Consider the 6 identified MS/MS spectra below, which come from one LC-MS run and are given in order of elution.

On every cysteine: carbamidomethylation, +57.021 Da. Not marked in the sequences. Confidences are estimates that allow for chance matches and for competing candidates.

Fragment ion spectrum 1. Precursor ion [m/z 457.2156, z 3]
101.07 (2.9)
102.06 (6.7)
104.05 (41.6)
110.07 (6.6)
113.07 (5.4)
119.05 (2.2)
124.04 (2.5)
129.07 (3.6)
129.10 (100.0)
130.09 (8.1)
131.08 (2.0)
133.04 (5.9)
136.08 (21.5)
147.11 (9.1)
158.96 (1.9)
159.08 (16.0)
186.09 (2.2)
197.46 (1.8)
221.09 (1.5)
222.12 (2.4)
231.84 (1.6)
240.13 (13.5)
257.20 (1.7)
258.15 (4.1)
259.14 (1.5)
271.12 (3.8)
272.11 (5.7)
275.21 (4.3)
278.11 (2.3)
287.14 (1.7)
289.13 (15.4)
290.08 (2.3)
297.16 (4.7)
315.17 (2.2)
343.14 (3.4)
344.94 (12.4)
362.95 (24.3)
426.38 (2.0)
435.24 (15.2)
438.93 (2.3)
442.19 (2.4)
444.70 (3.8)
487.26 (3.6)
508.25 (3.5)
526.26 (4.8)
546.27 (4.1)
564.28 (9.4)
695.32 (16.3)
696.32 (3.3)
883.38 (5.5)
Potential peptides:
1. EKTGAGMMECKK (near certain)
Mods: only the fixed ones
Elemental formula: C54H96N16O19S3
Calculated monoisotopic mass: 1368.6200 Da
Cleavages seen: 7 of 11
Measured neutral mass: 1368.625 Da
Fragment assignments:
101.07 (2.9) "unknown"
102.06 (6.7) "a1"
104.05 (41.6) "imm M"
110.07 (6.6) "unknown"
113.07 (5.4) "unknown"
119.05 (2.2) "unknown"
124.04 (2.5) "unknown"
129.07 (3.6) "unknown"
129.10 (100.0) "y1-H2O"
130.09 (8.1) "y1-NH3"
131.08 (2.0) "unknown"
133.04 (5.9) "imm C(cam)"
136.08 (21.5) "unknown"
147.11 (9.1) "y1"
158.96 (1.9) "unknown"
159.08 (16.0) "unknown"
186.09 (2.2) "int(GAG)"
197.46 (1.8) "unknown"
221.09 (1.5) "unknown"
222.12 (2.4) "unknown"
231.84 (1.6) "unknown"
240.13 (13.5) "b2-H2O"
257.20 (1.7) "y2-H2O"
258.15 (4.1) "b2"
259.14 (1.5) "unknown"
271.12 (3.8) "unknown"
272.11 (5.7) "unknown"
275.21 (4.3) "y2"
278.11 (2.3) "unknown"
287.14 (1.7) "int(TGAG)"
289.13 (15.4) "unknown"
290.08 (2.3) "unknown"
297.16 (4.7) "unknown"
315.17 (2.2) "unknown"
343.14 (3.4) "unknown"
344.94 (12.4) "unknown"
362.95 (24.3) "unknown"
426.38 (2.0) "unknown"
435.24 (15.2) "y3"
438.93 (2.3) "unknown"
442.19 (2.4) "y7²⁺"
444.70 (3.8) "unknown"
487.26 (3.6) "b5"
508.25 (3.5) "unknown"
526.26 (4.8) "b6-H2O"
546.27 (4.1) "y4-H2O"
564.28 (9.4) "y4"
695.32 (16.3) "y5"
696.32 (3.3) "unknown"
883.38 (5.5) "y7"

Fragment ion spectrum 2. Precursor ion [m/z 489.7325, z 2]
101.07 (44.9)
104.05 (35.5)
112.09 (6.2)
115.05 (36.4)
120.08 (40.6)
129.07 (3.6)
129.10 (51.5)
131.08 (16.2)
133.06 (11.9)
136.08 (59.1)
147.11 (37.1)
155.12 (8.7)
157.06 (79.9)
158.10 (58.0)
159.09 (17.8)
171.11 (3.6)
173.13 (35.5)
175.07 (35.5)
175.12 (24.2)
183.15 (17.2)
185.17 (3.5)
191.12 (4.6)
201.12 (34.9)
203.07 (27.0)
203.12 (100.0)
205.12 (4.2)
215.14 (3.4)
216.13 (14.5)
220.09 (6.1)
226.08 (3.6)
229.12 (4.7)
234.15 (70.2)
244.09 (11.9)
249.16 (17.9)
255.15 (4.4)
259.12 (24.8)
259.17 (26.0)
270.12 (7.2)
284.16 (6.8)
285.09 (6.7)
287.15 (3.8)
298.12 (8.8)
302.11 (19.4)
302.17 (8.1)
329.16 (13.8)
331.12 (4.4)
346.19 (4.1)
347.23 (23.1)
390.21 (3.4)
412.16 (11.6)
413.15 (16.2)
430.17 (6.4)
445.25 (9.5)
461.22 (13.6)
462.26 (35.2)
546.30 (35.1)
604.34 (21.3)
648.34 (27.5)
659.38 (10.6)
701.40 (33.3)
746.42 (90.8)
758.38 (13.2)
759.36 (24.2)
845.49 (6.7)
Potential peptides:
1. SDQWDLSK (near certain)
Mods: none
Elemental formula: C42H63N11O16
Calculated monoisotopic mass: 977.4454 Da
Cleavages seen: 6 of 7
Protein: Oligopeptidase F (HMPREF9195_00828, A0AA87NN43)
Measured neutral mass: 977.450 Da
Fragment assignments:
101.07 (44.9) "unknown"
104.05 (35.5) "unknown"
112.09 (6.2) "unknown"
115.05 (36.4) "unknown"
120.08 (40.6) "unknown"
129.07 (3.6) "unknown"
129.10 (51.5) "y1-H2O"
131.08 (16.2) "unknown"
133.06 (11.9) "unknown"
136.08 (59.1) "unknown"
147.11 (37.1) "y1"
155.12 (8.7) "unknown"
157.06 (79.9) "unknown"
158.10 (58.0) "unknown"
159.09 (17.8) "imm W"
171.11 (3.6) "unknown"
173.13 (35.5) "unknown"
175.07 (35.5) "a2"
175.12 (24.2) "unknown"
183.15 (17.2) "unknown"
185.17 (3.5) "unknown"
191.12 (4.6) "unknown"
201.12 (34.9) "unknown"
203.07 (27.0) "b2"
203.12 (100.0) "unknown"
205.12 (4.2) "unknown"
215.14 (3.4) "unknown"
216.13 (14.5) "y2-H2O"
220.09 (6.1) "unknown"
226.08 (3.6) "unknown"
229.12 (4.7) "unknown"
234.15 (70.2) "y2"
244.09 (11.9) "unknown"
249.16 (17.9) "unknown"
255.15 (4.4) "unknown"
259.12 (24.8) "unknown"
259.17 (26.0) "unknown"
270.12 (7.2) "unknown"
284.16 (6.8) "unknown"
285.09 (6.7) "unknown"
287.15 (3.8) "unknown"
298.12 (8.8) "unknown"
302.11 (19.4) "unknown"
302.17 (8.1) "unknown"
329.16 (13.8) "unknown"
331.12 (4.4) "b3"
346.19 (4.1) "unknown"
347.23 (23.1) "y3"
390.21 (3.4) "unknown"
412.16 (11.6) "unknown"
413.15 (16.2) "unknown"
430.17 (6.4) "int(DQW)"
445.25 (9.5) "unknown"
461.22 (13.6) "unknown"
462.26 (35.2) "y4"
546.30 (35.1) "unknown"
604.34 (21.3) "unknown"
648.34 (27.5) "y5"
659.38 (10.6) "unknown"
701.40 (33.3) "unknown"
746.42 (90.8) "unknown"
758.38 (13.2) "y6-H2O"
759.36 (24.2) "y6-NH3"
845.49 (6.7) "unknown"

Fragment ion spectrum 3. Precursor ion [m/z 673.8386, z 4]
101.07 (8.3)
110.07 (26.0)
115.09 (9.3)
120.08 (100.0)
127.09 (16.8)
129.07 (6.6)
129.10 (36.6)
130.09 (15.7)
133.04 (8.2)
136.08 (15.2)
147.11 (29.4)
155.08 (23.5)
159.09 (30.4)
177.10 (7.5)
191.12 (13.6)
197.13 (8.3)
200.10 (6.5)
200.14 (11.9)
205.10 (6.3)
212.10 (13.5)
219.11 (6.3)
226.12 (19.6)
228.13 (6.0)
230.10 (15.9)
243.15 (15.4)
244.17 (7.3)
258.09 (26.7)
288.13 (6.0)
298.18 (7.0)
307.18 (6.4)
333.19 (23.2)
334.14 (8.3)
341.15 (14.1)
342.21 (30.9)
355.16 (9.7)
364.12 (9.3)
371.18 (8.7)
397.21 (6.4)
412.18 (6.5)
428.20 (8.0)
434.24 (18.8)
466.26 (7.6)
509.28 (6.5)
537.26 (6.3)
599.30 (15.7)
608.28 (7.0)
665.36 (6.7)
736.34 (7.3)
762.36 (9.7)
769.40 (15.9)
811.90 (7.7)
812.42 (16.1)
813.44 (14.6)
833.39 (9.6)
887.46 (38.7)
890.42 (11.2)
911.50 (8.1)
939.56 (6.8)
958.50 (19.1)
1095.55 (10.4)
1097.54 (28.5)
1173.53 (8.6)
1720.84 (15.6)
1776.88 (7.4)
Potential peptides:
1. NKVPCIGFGPGAEAQAHAPNEITWK (near certain)
Mods: only the fixed ones
Elemental formula: C120H182N34O35S
Calculated monoisotopic mass: 2691.3228 Da
Cleavages seen: 11 of 24
Protein: Peptidase M20 dimerisation domain-containing protein (HMPREF9195_00458, A0AA87TFN8)
Measured neutral mass: 2691.325 Da
Fragment assignments:
101.07 (8.3) "imm Q"
110.07 (26.0) "imm H"
115.09 (9.3) "unknown"
120.08 (100.0) "imm F"
127.09 (16.8) "int(GP-CO)"
129.07 (6.6) "int(GA)"
129.10 (36.6) "y1-H2O"
130.09 (15.7) "y1-NH3"
133.04 (8.2) "imm C(cam)"
136.08 (15.2) "unknown"
147.11 (29.4) "y1"
155.08 (23.5) "int(GP)"
159.09 (30.4) "imm W"
177.10 (7.5) "unknown"
191.12 (13.6) "unknown"
197.13 (8.3) "int(VP)"
200.10 (6.5) "int(AQ)"
200.14 (11.9) "unknown"
205.10 (6.3) "unknown"
212.10 (13.5) "int(PN)"
219.11 (6.3) "unknown"
226.12 (19.6) "b2-NH3"
228.13 (6.0) "unknown"
230.10 (15.9) "int(PC-CO)"
243.15 (15.4) "b2"
244.17 (7.3) "unknown"
258.09 (26.7) "int(PC)"
288.13 (6.0) "int(TW)"
298.18 (7.0) "unknown"
307.18 (6.4) "unknown"
333.19 (23.2) "y2"
334.14 (8.3) "unknown"
341.15 (14.1) "int(PNE)"
342.21 (30.9) "b3"
355.16 (9.7) "int(PGAE)"
364.12 (9.3) "unknown"
371.18 (8.7) "int(PCI)"
397.21 (6.4) "unknown"
412.18 (6.5) "int(APNE)"
428.20 (8.0) "int(PCIG)"
434.24 (18.8) "y3"
466.26 (7.6) "unknown"
509.28 (6.5) "unknown"
537.26 (6.3) "unknown"
599.30 (15.7) "b5"
608.28 (7.0) "unknown"
665.36 (6.7) "unknown"
736.34 (7.3) "unknown"
762.36 (9.7) "unknown"
769.40 (15.9) "b7"
811.90 (7.7) "y15²⁺"
812.42 (16.1) "unknown"
813.44 (14.6) "unknown"
833.39 (9.6) "unknown"
887.46 (38.7) "y7"
890.42 (11.2) "unknown"
911.50 (8.1) "unknown"
939.56 (6.8) "unknown"
958.50 (19.1) "y8"
1095.55 (10.4) "unknown"
1097.54 (28.5) "unknown"
1173.53 (8.6) "unknown"
1720.84 (15.6) "unknown"
1776.88 (7.4) "y17"

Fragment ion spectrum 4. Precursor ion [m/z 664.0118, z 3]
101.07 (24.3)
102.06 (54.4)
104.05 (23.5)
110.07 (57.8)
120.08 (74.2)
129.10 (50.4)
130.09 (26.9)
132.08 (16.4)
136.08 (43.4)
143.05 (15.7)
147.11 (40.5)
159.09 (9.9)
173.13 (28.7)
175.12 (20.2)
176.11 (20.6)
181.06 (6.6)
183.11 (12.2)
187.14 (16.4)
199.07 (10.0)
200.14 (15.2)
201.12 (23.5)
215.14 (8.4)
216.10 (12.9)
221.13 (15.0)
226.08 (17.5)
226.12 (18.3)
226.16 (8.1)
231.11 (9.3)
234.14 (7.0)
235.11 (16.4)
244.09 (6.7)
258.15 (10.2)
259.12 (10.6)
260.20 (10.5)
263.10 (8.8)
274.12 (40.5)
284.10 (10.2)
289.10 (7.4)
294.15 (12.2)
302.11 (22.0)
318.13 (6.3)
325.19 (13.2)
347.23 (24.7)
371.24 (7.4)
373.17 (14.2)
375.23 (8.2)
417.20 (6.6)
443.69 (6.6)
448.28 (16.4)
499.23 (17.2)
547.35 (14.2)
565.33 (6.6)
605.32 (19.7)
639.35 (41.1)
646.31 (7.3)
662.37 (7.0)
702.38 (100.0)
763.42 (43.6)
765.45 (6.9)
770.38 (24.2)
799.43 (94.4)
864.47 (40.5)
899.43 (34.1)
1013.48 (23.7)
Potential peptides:
1. KPQVADMENLTTDVTSIK (near certain)
Mods: none
Elemental formula: C84H144N22O31S
Calculated monoisotopic mass: 1989.0089 Da
Cleavages seen: 13 of 17
Protein: TraB family protein (HMPREF9195_00765, A0AA87TFG4)
Measured neutral mass: 1989.014 Da
Fragment assignments:
101.07 (24.3) "imm Q"
102.06 (54.4) "imm E"
104.05 (23.5) "imm M"
110.07 (57.8) "unknown"
120.08 (74.2) "unknown"
129.10 (50.4) "y1-H2O"
130.09 (26.9) "y1-NH3"
132.08 (16.4) "unknown"
136.08 (43.4) "unknown"
143.05 (15.7) "unknown"
147.11 (40.5) "y1"
159.09 (9.9) "unknown"
173.13 (28.7) "unknown"
175.12 (20.2) "unknown"
176.11 (20.6) "unknown"
181.06 (6.6) "unknown"
183.11 (12.2) "unknown"
187.14 (16.4) "unknown"
199.07 (10.0) "unknown"
200.14 (15.2) "unknown"
201.12 (23.5) "unknown"
215.14 (8.4) "unknown"
216.10 (12.9) "unknown"
221.13 (15.0) "unknown"
226.08 (17.5) "unknown"
226.12 (18.3) "unknown"
226.16 (8.1) "b2"
231.11 (9.3) "unknown"
234.14 (7.0) "unknown"
235.11 (16.4) "unknown"
244.09 (6.7) "unknown"
258.15 (10.2) "unknown"
259.12 (10.6) "unknown"
260.20 (10.5) "y2"
263.10 (8.8) "unknown"
274.12 (40.5) "unknown"
284.10 (10.2) "unknown"
289.10 (7.4) "unknown"
294.15 (12.2) "unknown"
302.11 (22.0) "unknown"
318.13 (6.3) "int(TTD)"
325.19 (13.2) "int(PQV)"
347.23 (24.7) "y3"
371.24 (7.4) "unknown"
373.17 (14.2) "unknown"
375.23 (8.2) "unknown"
417.20 (6.6) "unknown"
443.69 (6.6) "unknown"
448.28 (16.4) "y4"
499.23 (17.2) "unknown"
547.35 (14.2) "y5"
565.33 (6.6) "unknown"
605.32 (19.7) "unknown"
639.35 (41.1) "b6"
646.31 (7.3) "unknown"
662.37 (7.0) "y6"
702.38 (100.0) "unknown"
763.42 (43.6) "y7"
765.45 (6.9) "unknown"
770.38 (24.2) "b7"
799.43 (94.4) "unknown"
864.47 (40.5) "y8"
899.43 (34.1) "b8"
1013.48 (23.7) "b9"
Probably mixed in: DFVHFDDTSEPPTETVR (3+), giving y1 175.12, b2 263.10, y3 375.23, b4 499.23, y5 605.32, y6 702.38, y7 799.43

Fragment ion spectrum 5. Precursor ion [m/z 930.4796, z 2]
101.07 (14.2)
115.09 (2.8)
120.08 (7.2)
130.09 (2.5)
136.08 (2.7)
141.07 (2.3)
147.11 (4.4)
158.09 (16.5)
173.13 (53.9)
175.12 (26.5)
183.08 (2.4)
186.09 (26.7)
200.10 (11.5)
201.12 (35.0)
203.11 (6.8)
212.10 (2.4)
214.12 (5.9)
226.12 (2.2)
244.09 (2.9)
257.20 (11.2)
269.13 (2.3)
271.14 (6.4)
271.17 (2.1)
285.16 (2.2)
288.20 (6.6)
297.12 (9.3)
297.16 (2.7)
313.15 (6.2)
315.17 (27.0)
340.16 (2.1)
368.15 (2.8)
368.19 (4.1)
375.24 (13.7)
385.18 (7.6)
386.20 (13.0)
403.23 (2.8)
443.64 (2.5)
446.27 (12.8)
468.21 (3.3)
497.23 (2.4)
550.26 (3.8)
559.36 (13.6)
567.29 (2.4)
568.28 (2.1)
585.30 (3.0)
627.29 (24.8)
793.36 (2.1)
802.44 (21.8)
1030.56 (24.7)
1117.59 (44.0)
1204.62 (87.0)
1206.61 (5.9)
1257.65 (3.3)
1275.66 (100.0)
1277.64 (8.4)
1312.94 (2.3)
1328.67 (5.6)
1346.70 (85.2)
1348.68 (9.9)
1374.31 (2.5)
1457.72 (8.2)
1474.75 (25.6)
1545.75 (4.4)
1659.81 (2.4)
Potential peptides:
1. TVNAQAASSVENELASIR (near certain)
Mods: none
Elemental formula: C76H130N24O30
Calculated monoisotopic mass: 1858.9385 Da
Cleavages seen: 14 of 17
Protein: HAMP domain-containing protein (HMPREF9195_01860, A0AA87TEF3)
Measured neutral mass: 1858.945 Da
Fragment assignments:
101.07 (14.2) "imm Q"
115.09 (2.8) "unknown"
120.08 (7.2) "unknown"
130.09 (2.5) "unknown"
136.08 (2.7) "unknown"
141.07 (2.3) "unknown"
147.11 (4.4) "unknown"
158.09 (16.5) "y1-NH3"
173.13 (53.9) "a2"
175.12 (26.5) "y1"
183.08 (2.4) "unknown"
186.09 (26.7) "int(NA)"
200.10 (11.5) "int(AQ)"
201.12 (35.0) "b2"
203.11 (6.8) "unknown"
212.10 (2.4) "unknown"
214.12 (5.9) "int(VN)"
226.12 (2.2) "unknown"
244.09 (2.9) "int(EN)"
257.20 (11.2) "unknown"
269.13 (2.3) "unknown"
271.14 (6.4) "int(AQA)"
271.17 (2.1) "y2-NH3"
285.16 (2.2) "int(VNA)"
288.20 (6.6) "y2"
297.12 (9.3) "unknown"
297.16 (2.7) "b3-H2O"
313.15 (6.2) "unknown"
315.17 (27.0) "b3"
340.16 (2.1) "unknown"
368.15 (2.8) "unknown"
368.19 (4.1) "b4-H2O"
375.24 (13.7) "y3"
385.18 (7.6) "int(NAQA)"
386.20 (13.0) "b4"
403.23 (2.8) "unknown"
443.64 (2.5) "unknown"
446.27 (12.8) "y4"
468.21 (3.3) "unknown"
497.23 (2.4) "b5-NH3"
550.26 (3.8) "unknown"
559.36 (13.6) "y5"
567.29 (2.4) "b6-H2O"
568.28 (2.1) "b6-NH3"
585.30 (3.0) "b6"
627.29 (24.8) "unknown"
793.36 (2.1) "unknown"
802.44 (21.8) "y7"
1030.56 (24.7) "y9"
1117.59 (44.0) "y10"
1204.62 (87.0) "y11"
1206.61 (5.9) "unknown"
1257.65 (3.3) "y12-H2O"
1275.66 (100.0) "y12"
1277.64 (8.4) "unknown"
1312.94 (2.3) "unknown"
1328.67 (5.6) "unknown"
1346.70 (85.2) "y13"
1348.68 (9.9) "unknown"
1374.31 (2.5) "unknown"
1457.72 (8.2) "y14-NH3"
1474.75 (25.6) "y14"
1545.75 (4.4) "unknown"
1659.81 (2.4) "unknown"

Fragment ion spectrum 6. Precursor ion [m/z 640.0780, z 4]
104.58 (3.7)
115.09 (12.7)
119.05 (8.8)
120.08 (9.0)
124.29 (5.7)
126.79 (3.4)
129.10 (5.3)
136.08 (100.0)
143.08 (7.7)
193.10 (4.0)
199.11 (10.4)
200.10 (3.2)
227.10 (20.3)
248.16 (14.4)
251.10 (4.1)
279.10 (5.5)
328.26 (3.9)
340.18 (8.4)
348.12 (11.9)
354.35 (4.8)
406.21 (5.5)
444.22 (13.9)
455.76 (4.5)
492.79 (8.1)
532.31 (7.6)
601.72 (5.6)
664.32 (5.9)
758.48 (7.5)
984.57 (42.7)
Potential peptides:
1. AAGYADQAAIYDSYLPEILNAVTK (very likely)
Mods: none
Elemental formula: C116H177N27O38
Calculated monoisotopic mass: 2556.2748 Da
Cleavages seen: 6 of 23
Protein: ABC transporter substrate-binding protein (HMPREF9195_00521, A0AA87NSU5)
Measured neutral mass: 2556.283 Da
Fragment assignments:
104.58 (3.7) "unknown"
115.09 (12.7) "a2"
119.05 (8.8) "unknown"
120.08 (9.0) "unknown"
124.29 (5.7) "unknown"
126.79 (3.4) "unknown"
129.10 (5.3) "y1-H2O"
136.08 (100.0) "imm Y"
143.08 (7.7) "b2"
193.10 (4.0) "unknown"
199.11 (10.4) "int(PE-CO)"
200.10 (3.2) "b3"
227.10 (20.3) "int(PE)"
248.16 (14.4) "y2"
251.10 (4.1) "int(SY)"
279.10 (5.5) "int(YD)"
328.26 (3.9) "unknown"
340.18 (8.4) "int(LPE)"
348.12 (11.9) "unknown"
354.35 (4.8) "unknown"
406.21 (5.5) "unknown"
444.22 (13.9) "unknown"
455.76 (4.5) "unknown"
492.79 (8.1) "y9²⁺"
532.31 (7.6) "y5"
601.72 (5.6) "unknown"
664.32 (5.9) "unknown"
758.48 (7.5) "y7"
984.57 (42.7) "y9"

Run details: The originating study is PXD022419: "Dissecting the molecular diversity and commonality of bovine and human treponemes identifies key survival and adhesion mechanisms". The peptides result from digestion with trypsin. Measured on Q Exactive.